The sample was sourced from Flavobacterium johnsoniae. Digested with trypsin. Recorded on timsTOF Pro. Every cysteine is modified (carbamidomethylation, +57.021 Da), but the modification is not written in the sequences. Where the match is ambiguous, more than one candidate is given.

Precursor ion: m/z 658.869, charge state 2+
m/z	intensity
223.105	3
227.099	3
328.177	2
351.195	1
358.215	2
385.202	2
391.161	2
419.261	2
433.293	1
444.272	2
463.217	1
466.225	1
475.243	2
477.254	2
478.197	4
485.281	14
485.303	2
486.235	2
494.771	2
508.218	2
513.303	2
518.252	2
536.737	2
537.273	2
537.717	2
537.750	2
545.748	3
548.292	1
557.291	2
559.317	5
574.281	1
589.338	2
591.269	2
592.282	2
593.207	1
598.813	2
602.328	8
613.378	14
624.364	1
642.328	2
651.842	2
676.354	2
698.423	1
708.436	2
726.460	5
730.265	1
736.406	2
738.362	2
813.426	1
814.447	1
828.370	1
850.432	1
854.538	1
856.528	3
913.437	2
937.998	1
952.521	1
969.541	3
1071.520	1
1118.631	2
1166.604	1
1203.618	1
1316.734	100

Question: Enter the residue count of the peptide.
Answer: Residue count: 11.

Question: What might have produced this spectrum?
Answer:
1) ISFDQIKPNVR (0.99)

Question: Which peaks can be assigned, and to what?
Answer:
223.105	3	?
227.099	3	?
328.177	2	?
351.195	1	?
358.215	2	?
385.202	2	?
391.161	2	?
419.261	2	?
433.293	1	?
444.272	2	?
463.217	1	b4
466.225	1	?
475.243	2	?
477.254	2	?
478.197	4	?
485.281	14	y4
485.303	2	?
486.235	2	?
494.771	2	?
508.218	2	?
513.303	2	?
518.252	2	?
536.737	2	?
537.273	2	?
537.717	2	?
537.750	2	?
545.748	3	?
548.292	1	?
557.291	2	?
559.317	5	?
574.281	1	?
589.338	2	?
591.269	2	b5
592.282	2	?
593.207	1	?
598.813	2	?
602.328	8	y10++
613.378	14	y5
624.364	1	?
642.328	2	?
651.842	2	?
676.354	2	?
698.423	1	?
708.436	2	?
726.460	5	y6
730.265	1	?
736.406	2	?
738.362	2	?
813.426	1	?
814.447	1	b7-H2O
828.370	1	?
850.432	1	?
854.538	1	?
856.528	3	?
913.437	2	?
937.998	1	?
952.521	1	y8-NH3
969.541	3	y8
1071.520	1	?
1118.631	2	?
1166.604	1	?
1203.618	1	?
1316.734	100	prec

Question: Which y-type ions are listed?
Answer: y4, y5, y6, y8 and y10.